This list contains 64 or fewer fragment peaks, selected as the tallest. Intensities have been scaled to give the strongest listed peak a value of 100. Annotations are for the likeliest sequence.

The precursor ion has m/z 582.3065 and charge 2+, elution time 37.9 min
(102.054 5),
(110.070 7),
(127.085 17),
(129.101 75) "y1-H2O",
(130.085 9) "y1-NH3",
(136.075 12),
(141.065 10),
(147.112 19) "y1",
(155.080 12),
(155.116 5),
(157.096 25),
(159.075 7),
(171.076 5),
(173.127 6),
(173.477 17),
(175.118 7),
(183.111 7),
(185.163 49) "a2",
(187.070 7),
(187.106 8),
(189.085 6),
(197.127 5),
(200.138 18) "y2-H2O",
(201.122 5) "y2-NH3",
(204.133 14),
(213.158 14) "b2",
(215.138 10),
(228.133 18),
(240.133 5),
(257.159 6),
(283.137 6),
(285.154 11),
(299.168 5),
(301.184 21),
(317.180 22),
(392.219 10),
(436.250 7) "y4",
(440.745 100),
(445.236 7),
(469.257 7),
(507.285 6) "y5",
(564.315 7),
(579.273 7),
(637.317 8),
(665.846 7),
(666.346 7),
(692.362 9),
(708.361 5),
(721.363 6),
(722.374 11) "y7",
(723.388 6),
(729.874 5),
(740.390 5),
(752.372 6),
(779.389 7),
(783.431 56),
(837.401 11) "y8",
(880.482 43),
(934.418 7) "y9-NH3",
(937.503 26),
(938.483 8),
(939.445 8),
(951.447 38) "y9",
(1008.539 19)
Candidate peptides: {"VINDSQAFAAK": "very strong"}
PTMs: none
Calculated monoisotopic mass: 1162.5982 Da
Precursor mass error: +0.2 ppm
Bond coverage: 6 of 10
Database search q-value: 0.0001
Measured neutral mass: 1162.598 Da
Residues whose order the peaks leave open: V1-I2, S5-Q6, F8-A10

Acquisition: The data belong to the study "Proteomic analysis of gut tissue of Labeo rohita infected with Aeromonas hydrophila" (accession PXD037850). Source species: Labeo rohita. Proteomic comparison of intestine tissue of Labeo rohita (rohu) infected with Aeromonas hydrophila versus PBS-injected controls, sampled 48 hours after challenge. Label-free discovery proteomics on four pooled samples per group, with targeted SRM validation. Peptides were produced with trypsin as the protease. Tandem mass spectra were obtained on Orbitrap Fusion by means of HCD fragmentation.